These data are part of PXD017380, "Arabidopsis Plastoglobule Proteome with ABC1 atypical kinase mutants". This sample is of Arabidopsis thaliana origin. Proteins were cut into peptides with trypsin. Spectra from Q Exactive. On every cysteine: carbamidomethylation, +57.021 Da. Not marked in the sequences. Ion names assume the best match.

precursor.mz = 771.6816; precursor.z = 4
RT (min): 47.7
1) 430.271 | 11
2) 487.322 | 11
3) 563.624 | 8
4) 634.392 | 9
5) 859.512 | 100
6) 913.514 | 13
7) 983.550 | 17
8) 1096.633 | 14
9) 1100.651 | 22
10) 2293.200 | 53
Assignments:
487.32	y5
634.39	y6
859.51	y8
983.55	b10
1096.63	b11
1100.65	y10
Top candidate: ILLESGLGEALVSSGLSDELLQPQFGIGLK [0.60]